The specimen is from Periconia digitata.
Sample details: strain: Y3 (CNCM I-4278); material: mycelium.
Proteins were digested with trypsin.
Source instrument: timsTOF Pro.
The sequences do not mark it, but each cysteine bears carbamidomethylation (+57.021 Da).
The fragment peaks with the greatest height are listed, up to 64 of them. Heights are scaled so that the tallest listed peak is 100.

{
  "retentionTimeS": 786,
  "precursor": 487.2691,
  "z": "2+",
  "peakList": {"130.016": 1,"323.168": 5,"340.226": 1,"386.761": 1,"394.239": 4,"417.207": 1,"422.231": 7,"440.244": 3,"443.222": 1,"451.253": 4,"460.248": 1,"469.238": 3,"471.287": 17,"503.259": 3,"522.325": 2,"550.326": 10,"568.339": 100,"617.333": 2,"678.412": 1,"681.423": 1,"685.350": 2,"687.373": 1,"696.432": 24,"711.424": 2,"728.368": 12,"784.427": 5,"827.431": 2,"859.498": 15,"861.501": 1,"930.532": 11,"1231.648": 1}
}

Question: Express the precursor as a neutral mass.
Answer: 972.524 Da, which is the difference m/z − 1.00728 multiplied by 2.

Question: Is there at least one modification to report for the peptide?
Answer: Yes. To be listed: carbamylation on the N-terminus.

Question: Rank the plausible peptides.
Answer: [Carbamyl]-AYKPPQVK (probable, 85%); or anything else (outside chance, 15%)

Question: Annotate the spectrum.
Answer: 568.339 [y5], 696.432 [y6], 471.287 [y4], 859.498 [y7], 728.368 [b6], 323.168 [internal PPQ], 503.259 [b4], 827.431 [b7]

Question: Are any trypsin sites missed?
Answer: Count: 0.

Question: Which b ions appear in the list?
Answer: b4, b6 and b7.